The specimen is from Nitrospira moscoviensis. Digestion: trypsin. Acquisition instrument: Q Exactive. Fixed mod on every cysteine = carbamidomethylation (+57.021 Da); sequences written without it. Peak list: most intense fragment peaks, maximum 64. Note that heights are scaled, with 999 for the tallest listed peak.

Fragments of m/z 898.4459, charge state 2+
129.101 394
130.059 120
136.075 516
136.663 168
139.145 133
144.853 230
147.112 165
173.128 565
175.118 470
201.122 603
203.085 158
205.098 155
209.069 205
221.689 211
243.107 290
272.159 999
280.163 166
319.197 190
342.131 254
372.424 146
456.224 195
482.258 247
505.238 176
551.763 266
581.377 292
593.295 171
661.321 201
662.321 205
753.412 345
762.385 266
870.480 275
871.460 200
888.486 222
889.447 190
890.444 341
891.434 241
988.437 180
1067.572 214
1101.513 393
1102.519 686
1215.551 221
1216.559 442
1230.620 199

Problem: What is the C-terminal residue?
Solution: Lysine, written K.

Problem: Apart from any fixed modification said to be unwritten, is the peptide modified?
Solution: None.

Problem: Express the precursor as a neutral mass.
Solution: 1794.877 Da, obtained as 2 × (m/z − 1.00728).

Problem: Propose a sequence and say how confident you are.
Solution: SLAMYYSNLGTIYATK
Confidence in the match: 99%
Not ruled out: n/a

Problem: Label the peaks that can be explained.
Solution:
- 147.112: y1 +K
- 319.197: y3 +AT
- 482.258: y4 +Y
- 753.412: y7 +GTI
- 1067.572: y10 +SNL
- 1230.620: y11 +Y
- 201.122: b2 +SL
- 272.159: b3 +A
- 129.101: y1-H2O
- 173.128: a2
- 889.447: precursor-H2O++
- 136.075: immonium Y

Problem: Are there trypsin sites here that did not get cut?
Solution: No, none.